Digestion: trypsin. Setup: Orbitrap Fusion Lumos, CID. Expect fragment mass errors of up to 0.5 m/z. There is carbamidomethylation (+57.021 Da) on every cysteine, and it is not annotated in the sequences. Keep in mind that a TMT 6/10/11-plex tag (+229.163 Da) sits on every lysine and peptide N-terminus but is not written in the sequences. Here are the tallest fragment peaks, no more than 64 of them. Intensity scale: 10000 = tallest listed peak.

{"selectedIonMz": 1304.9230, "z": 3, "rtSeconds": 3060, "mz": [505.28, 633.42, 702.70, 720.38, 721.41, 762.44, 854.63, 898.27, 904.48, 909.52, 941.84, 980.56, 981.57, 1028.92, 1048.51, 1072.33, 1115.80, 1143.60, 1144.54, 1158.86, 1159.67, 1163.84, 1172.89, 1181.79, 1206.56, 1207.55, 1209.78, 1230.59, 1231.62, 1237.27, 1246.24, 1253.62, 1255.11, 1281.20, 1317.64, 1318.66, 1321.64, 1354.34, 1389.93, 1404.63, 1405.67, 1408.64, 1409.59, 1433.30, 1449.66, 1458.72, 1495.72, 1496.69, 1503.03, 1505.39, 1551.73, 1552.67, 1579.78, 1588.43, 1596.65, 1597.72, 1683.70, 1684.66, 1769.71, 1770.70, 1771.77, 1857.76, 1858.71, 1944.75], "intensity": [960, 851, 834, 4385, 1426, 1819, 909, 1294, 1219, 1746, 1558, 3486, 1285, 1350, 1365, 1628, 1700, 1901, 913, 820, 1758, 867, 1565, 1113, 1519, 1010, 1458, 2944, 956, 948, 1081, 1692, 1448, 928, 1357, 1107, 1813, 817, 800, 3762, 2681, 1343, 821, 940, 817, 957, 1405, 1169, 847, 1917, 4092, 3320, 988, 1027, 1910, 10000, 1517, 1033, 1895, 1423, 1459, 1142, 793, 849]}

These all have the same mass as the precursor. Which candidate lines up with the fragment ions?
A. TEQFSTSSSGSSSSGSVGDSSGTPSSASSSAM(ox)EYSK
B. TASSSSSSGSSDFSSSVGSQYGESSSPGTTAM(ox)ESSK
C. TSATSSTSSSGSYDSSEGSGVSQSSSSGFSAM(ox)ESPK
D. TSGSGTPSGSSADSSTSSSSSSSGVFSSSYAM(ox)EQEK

D, i.e. TSGSGTPSGSSADSSTSSSSSSSGVFSSSYAM(ox)EQEK.

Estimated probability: 0.99
Assignments: 720.38 = b6 | 1551.73 = y11 | 1404.63 = y10 | 980.56 = y6 | 1552.67 = y11 isotope | 1230.59 = y8 | 1405.67 = y10 isotope | 1505.39 = y28++ | 1596.65 = b16 | 1143.60 = y7 | 1769.71 = b35++ | 762.44 = y4 | 1321.64 = b13 | 909.52 = y5 | 1115.80 = y19++ | 1072.33 = y18++ | 1206.56 = b12 | 1683.70 = b17 | 1209.78 = y21++ | 1255.11 = b26++ | 721.41 = b6 isotope | 1495.72 = b15 | 1048.51 = b10 | 1317.64 = y9 | 1408.64 = b14 | 981.57 = y6 isotope | 904.48 = b8 | 1496.69 = b15 isotope | 1857.76 = b19 | 1181.79 = b25++ | 1318.66 = y9 isotope | 1246.24 = b26-H2O++ | 1684.66 = b17 isotope | 1207.55 = b12 isotope | 505.28 = y2 | 1231.62 = y8 isotope | 1433.30 = y26++ | 1144.54 = y7 isotope | 854.63 = y13++ | 633.42 = y3 | 1944.75 = b20 | 1409.59 = b14 isotope | 1354.34 = y24++ | 1389.93 = y25++ | 1858.71 = b19 isotope